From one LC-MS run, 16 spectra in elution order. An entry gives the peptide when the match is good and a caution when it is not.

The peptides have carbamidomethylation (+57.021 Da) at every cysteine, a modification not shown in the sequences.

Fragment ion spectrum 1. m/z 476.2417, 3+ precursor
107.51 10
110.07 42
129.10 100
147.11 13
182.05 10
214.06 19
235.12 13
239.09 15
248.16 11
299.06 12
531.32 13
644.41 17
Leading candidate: DM[+15.9949]AHRGELPGVTK (about even, 60%)
Observed mass: 1425.703 Da
Identified fragments: 110.07 [imm(H)] | 129.10 [y1-H2O] | 147.11 [y1] | 248.16 [y2]

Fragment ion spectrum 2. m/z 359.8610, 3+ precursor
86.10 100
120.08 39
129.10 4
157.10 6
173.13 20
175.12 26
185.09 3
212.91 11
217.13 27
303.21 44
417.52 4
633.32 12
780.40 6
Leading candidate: ISPFGSADKR (highly likely, 90%)
Modified residues: none; Elemental formula: C47H76N14O15; Monoisotopic mass: 1076.5615 Da; Precursor error: -0.3 ppm; Intensity explained: 85%; Cleavages seen: 4 of 9; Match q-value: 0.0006; Observed mass: 1076.561 Da
Identified fragments: 86.10 [imm(L/I)] | 120.08 [imm(F)] | 157.10 [internal SP-CO] | 173.13 [a2] | 175.12 [y1] | 185.09 [internal SP] | 303.21 [y2] | 633.32 [y6] | 780.40 [y7]

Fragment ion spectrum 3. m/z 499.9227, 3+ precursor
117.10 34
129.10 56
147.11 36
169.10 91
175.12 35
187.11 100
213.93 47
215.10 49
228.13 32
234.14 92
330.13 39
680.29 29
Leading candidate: VDDVQLGHEATVSK (highly likely, 90%)
Modified residues: none; Elemental formula: C63H104N18O24; Monoisotopic mass: 1496.7471 Da; Precursor error: -0.5 ppm; Intensity explained: 63%; Cleavages seen: 4 of 13; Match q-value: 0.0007; Observed mass: 1496.746 Da
Identified fragments: 129.10 [y1-H2O] | 147.11 [y1] | 187.11 [a2] | 215.10 [b2] | 228.13 [internal VQ] | 234.14 [y2] | 330.13 [b3]

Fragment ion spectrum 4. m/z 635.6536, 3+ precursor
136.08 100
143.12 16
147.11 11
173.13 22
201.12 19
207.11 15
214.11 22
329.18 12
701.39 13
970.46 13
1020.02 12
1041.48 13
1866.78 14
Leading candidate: VAQERADAEAYAVNAQAK (about even, 60%)
Observed mass: 1903.939 Da
Identified fragments: 136.08 [imm(Y)] | 143.12 [a2] | 147.11 [y1] | 201.12 [y2-NH3] | 329.18 [y3-NH3] | 701.39 [y7] | 970.46 [b9] | 1041.48 [b10]

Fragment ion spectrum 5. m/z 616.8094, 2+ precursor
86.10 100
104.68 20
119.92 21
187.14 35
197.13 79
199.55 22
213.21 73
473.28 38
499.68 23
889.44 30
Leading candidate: LTEAETDIGAGR (about even, 60%)
Observed mass: 1231.604 Da
Identified fragments: 86.10 [imm(L/I)] | 187.14 [a2] | 197.13 [b2-H2O] | 473.28 [y5] | 889.44 [y9]

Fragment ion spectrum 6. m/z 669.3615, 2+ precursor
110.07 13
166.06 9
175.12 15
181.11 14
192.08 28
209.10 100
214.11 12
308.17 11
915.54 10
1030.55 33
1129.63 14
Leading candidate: AHVDAIDEALKR (highly likely, 90%)
Modified residues: none; Elemental formula: C57H96N18O19; Monoisotopic mass: 1336.7099 Da; Precursor error: -1.1 ppm; Intensity explained: 81%; Cleavages seen: 4 of 11; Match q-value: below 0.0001; Observed mass: 1336.708 Da
Identified fragments: 110.07 [imm(H)] | 175.12 [y1] | 181.11 [a2] | 209.10 [b2] | 308.17 [b3] | 915.54 [y8] | 1030.55 [y9] | 1129.63 [y10]

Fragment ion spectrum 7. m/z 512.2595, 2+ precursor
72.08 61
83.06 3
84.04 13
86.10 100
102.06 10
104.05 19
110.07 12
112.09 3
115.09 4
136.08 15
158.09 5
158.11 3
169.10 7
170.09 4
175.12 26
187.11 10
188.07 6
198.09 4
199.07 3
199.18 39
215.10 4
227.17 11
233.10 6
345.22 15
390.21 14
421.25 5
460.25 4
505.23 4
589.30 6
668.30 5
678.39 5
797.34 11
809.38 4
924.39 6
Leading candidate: LLEYDTNR (almost certain, 99%)
Modified residues: none; Elemental formula: C44H70N12O16; Monoisotopic mass: 1022.5033 Da; Precursor error: +1.1 ppm; Intensity explained: 57%; Cleavages seen: 5 of 7; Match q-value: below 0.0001; Observed mass: 1022.504 Da
Identified fragments: 84.04 [imm(E-H2O)] | 86.10 [imm(L/I)] | 102.06 [imm(E)] | 112.09 [imm(R-NH3)] | 136.08 [imm(Y)] | 158.09 [y1-NH3] | 175.12 [y1] | 199.18 [a2] | 227.17 [b2] | 390.21 [y3] | 505.23 [y4] | 668.30 [y5] | 797.34 [y6]
Likely interfering peptide: VDGYEDGLR (2+, m/z 512.24): 215.10 [b2] | 345.22 [y3] | 460.25 [y4] | 589.30 [y5] | 809.38 [y7]

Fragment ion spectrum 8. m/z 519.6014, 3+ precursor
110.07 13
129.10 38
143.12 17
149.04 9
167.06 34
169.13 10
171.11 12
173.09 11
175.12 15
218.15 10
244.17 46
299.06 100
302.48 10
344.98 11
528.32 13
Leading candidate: KWQSGDMPVGINPK (about even, 60%)
Observed mass: 1555.782 Da
Identified fragments: 129.10 [y1-H2O] | 244.17 [y2] | 528.32 [y5]

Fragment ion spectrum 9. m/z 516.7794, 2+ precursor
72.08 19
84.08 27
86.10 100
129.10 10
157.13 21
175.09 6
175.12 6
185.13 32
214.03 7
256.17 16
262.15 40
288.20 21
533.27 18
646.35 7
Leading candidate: IAAMLGVDSR (almost certain, 99%)
Modified residues: none; Elemental formula: C43H77N13O14S; Monoisotopic mass: 1031.5434 Da; Precursor error: +0.9 ppm; Intensity explained: 79%; Cleavages seen: 6 of 9; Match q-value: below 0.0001; Observed mass: 1031.544 Da
Identified fragments: 72.08 [imm(V)] | 86.10 [imm(L/I)] | 157.13 [a2] | 175.12 [y1] | 185.13 [b2] | 256.17 [b3] | 262.15 [y2] | 533.27 [y5] | 646.35 [y6]

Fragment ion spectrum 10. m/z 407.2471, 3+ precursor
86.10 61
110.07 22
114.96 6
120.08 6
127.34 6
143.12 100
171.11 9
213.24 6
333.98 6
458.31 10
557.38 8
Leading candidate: GIGLGQHVLLGR (highly likely, 90%)
Modified residues: none; Elemental formula: C54H94N18O14; Monoisotopic mass: 1218.7197 Da; Precursor error: -0.2 ppm; Intensity explained: 87%; Cleavages seen: 3 of 11; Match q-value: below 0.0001; Observed mass: 1218.719 Da
Identified fragments: 86.10 [imm(L/I)] | 110.07 [imm(H)] | 143.12 [a2] | 171.11 [b2] | 458.31 [y4] | 557.38 [y5]

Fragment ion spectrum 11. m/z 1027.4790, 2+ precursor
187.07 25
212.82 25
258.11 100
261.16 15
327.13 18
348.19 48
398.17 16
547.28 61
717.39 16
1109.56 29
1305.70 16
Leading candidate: ADAMSADSPVTQYAVAQSGGK (highly likely, 90%)
Modified residues: none; Elemental formula: C85H136N24O33S; Monoisotopic mass: 2052.9422 Da; Precursor error: +0.6 ppm; Intensity explained: 80%; Cleavages seen: 7 of 20; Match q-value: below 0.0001; Observed mass: 2052.943 Da
Identified fragments: 187.07 [b2] | 258.11 [b3] | 261.16 [y3] | 348.19 [y4] | 547.28 [y6] | 717.39 [y8] | 1109.56 [y11]

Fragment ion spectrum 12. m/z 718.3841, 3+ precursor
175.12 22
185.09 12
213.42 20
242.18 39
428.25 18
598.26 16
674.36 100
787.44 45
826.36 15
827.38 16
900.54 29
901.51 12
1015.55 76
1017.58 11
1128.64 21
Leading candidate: LKADPSFEHIDIIGGNVATR (highly likely, 90%)
Modified residues: none; Elemental formula: C95H153N27O30; Monoisotopic mass: 2152.1277 Da; Precursor error: +1.3 ppm; Intensity explained: 84%; Cleavages seen: 8 of 19; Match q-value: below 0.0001; Observed mass: 2152.130 Da
Identified fragments: 175.12 [y1] | 185.09 [internal PS] | 242.18 [b2] | 428.25 [b4] | 598.26 [internal PSFEH] | 674.36 [y7] | 787.44 [y8] | 900.54 [y9] | 1015.55 [y10] | 1128.64 [y11]

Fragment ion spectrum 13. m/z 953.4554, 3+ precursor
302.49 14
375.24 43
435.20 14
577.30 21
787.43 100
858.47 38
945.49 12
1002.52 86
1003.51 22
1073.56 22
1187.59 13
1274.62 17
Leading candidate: GFFTTAISESGQESAASNAGSAPISDSLR (highly likely, 90%)
Modified residues: none; Elemental formula: C120H188N34O47; Monoisotopic mass: 2857.3366 Da; Precursor error: +2.7 ppm; Intensity explained: 91%; Cleavages seen: 9 of 28; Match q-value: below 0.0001; Observed mass: 2857.344 Da
Identified fragments: 375.24 [y3] | 435.20 [b4-H2O] | 577.30 [y5] | 787.43 [y7] | 858.47 [y8] | 945.49 [y9] | 1002.52 [y10] | 1073.56 [y11] | 1187.59 [y12] | 1274.62 [y13]

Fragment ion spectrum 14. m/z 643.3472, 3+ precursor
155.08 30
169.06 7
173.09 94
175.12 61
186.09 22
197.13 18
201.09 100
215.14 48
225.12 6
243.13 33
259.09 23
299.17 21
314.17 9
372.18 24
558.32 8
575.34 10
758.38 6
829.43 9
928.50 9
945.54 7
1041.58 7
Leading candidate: AEIEELGQLVAAEPFRR (highly likely, 90%)
Modified residues: none; Elemental formula: C85H138N24O27; Monoisotopic mass: 1927.0163 Da; Precursor error: +1.8 ppm; Intensity explained: 89%; Cleavages seen: 5 of 16; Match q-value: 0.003; Observed mass: 1927.020 Da
Identified fragments: 173.09 [a2] | 175.12 [y1] | 186.09 [internal GQ] | 201.09 [b2] | 215.14 [internal EI-CO] | 225.12 [internal EI-H2O] | 243.13 [internal EI] | 259.09 [internal EE] | 299.17 [internal LGQ] | 314.17 [b3] | 372.18 [internal EIE] | 558.32 [y4-NH3] | 575.34 [y4] | 829.43 [y7-NH3] | 928.50 [y8-NH3] | 945.54 [y8] | 1041.58 [y9-NH3]

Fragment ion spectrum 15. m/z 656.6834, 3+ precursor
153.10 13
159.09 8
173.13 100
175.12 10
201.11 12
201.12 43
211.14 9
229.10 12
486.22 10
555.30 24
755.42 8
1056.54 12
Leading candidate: TVLPMWAISDVTVAATHR (highly likely, 90%)
Modified residues: none; Elemental formula: C88H142N24O25S; Monoisotopic mass: 1967.0299 Da; Precursor error: -0.8 ppm; Intensity explained: 95%; Cleavages seen: 5 of 17; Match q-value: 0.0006; Observed mass: 1967.028 Da
Identified fragments: 159.09 [imm(W)] | 173.13 [a2] | 175.12 [y1] | 201.11 [internal PM-CO] | 201.12 [b2] | 211.14 [internal LP] | 229.10 [internal PM] | 486.22 [internal PMWA] | 555.30 [y5] | 755.42 [y7] | 1056.54 [y10]

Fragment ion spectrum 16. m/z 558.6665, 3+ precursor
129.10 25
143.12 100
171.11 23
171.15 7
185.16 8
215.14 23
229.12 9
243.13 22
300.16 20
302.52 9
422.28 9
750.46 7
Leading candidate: AVELVVEALAGTVFKK (highly likely, 90%)
Modified residues: none; Elemental formula: C78H132N18O22; Monoisotopic mass: 1672.9764 Da; Precursor error: +0.8 ppm; Intensity explained: 91%; Cleavages seen: 4 of 15; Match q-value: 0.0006; Observed mass: 1672.978 Da
Identified fragments: 129.10 [y1-H2O] | 143.12 [a2] | 171.11 [b2] | 215.14 [internal EL-CO] | 229.12 [internal VE] | 243.13 [internal EL] | 300.16 [b3] | 422.28 [y3] | 750.46 [y7]

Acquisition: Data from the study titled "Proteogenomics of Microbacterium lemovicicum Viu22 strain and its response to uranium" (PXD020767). The origin of the sample is Microbacterium sp. LEw-1055. Shotgun proteomics of the bacterium Microbacterium lemovicicum Viu22 exposed to 10 µM uranyl nitrate versus an untreated control, sampled at 30 min, 4 h and 24 h. Proteins were identified against a database derived from the strain's complete genome. Conditions of this sample: strain: Viu22. Peptides were generated by digestion with trypsin. Measured on Q Exactive HF.